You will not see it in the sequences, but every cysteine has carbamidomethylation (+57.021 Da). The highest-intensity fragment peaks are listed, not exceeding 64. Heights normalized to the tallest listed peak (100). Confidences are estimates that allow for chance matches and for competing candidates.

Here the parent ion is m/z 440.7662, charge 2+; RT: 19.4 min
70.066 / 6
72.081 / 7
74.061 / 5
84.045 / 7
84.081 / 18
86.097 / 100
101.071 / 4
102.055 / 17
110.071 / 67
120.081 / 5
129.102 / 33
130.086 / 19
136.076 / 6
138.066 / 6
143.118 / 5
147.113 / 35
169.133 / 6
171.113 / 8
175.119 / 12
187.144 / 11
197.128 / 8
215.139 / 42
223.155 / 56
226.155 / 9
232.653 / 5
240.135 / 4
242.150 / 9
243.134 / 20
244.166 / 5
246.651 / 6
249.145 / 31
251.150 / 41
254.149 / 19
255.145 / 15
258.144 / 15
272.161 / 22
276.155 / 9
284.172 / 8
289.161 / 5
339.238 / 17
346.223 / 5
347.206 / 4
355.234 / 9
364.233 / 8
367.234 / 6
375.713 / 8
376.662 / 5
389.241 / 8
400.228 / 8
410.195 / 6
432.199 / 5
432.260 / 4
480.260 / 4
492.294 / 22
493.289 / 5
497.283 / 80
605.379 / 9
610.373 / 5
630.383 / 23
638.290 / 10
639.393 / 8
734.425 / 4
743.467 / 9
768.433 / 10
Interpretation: HILQIEK (0.99)
Elemental formula: C40H69N11O11
Calculated monoisotopic mass: 879.5178 Da
Precursor mass error: +0.1 ppm
Matched intensity: 60%
Bonds covered: 6 of 6
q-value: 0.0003
Protein: Obscurin (PSYICH_LOCUS8494, A0A9P0GFX6)
Protein positions: 1398-1404
Order taken from the database: none
What each peak is: 147.113 = y1 | 276.155 = y2 | 389.241 = y3 | 630.383 = y5 | 743.467 = y6 | 251.150 = b2 | 364.233 = b3 | 492.294 = b4 | 246.651 = b4²⁺ | 605.379 = b5 | 734.425 = b6 | 129.102 = y1-H2O | 130.086 = y1-NH3 | 258.144 = y2-H2O | 346.223 = b3-H2O | 223.155 = a2 | 215.139 = int. IE-CO | 242.150 = int. LQ | 243.134 = int. IE | 355.234 = int. ILQ | 84.045 = E-H2O immonium | 84.081 = K-NH3 immonium | 86.097 = L/I immonium | 101.071 = Q immonium | 102.055 = E immonium | 110.071 = H immonium

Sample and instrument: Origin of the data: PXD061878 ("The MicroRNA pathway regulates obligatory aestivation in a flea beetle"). The sample was taken from Psylliodes chrysocephalus. Sample conditions: material: whole body, adult females (pool of 4). enzyme=trypsin. Setup: Q Exactive, HCD.